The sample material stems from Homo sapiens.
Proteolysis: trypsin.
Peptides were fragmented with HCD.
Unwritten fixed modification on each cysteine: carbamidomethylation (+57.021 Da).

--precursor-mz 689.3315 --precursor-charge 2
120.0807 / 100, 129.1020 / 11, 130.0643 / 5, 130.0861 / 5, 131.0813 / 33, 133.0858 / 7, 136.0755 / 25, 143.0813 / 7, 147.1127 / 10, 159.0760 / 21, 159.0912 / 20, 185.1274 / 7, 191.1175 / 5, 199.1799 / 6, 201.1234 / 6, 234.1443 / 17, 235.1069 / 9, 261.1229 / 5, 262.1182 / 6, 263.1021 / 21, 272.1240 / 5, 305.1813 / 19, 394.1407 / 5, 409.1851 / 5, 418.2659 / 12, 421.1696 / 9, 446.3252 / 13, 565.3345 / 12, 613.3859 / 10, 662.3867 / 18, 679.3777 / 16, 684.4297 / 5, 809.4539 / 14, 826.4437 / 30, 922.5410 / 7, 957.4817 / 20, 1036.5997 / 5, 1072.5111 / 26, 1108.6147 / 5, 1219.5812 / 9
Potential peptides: {"SAFDMFNFLASK": "99%"}
Modifications: none | Elemental formula: C64H92N14O18S | Precursor mass error: +3.6 ppm | Bonds covered: 10 of 11
Peak identities:
120.0807 / 100 = immonium F, 129.1020 / 11 = y1-H2O+, 130.0643 / 5 = ?, 130.0861 / 5 = y1-NH3+, 131.0813 / 33 = a2+, 133.0858 / 7 = ?, 136.0755 / 25 = ?, 143.0813 / 7 = ?, 147.1127 / 10 = y1+, 159.0760 / 21 = b2+, 159.0912 / 20 = ?, 185.1274 / 7 = internal LA, 191.1175 / 5 = ?, 199.1799 / 6 = ?, 201.1234 / 6 = ?, 234.1443 / 17 = y2+, 235.1069 / 9 = internal FD-CO, 261.1229 / 5 = ?, 262.1182 / 6 = internal FN, 263.1021 / 21 = internal FD, 272.1240 / 5 = ?, 305.1813 / 19 = y3+, 394.1407 / 5 = internal FDM, 409.1851 / 5 = internal FNF, 418.2659 / 12 = y4+, 421.1696 / 9 = b4+, 446.3252 / 13 = ?, 565.3345 / 12 = y5+, 613.3859 / 10 = ?, 662.3867 / 18 = ?, 679.3777 / 16 = y6+, 684.4297 / 5 = ?, 809.4539 / 14 = ?, 826.4437 / 30 = y7+, 922.5410 / 7 = ?, 957.4817 / 20 = y8+, 1036.5997 / 5 = ?, 1072.5111 / 26 = y9+, 1108.6147 / 5 = ?, 1219.5812 / 9 = y10+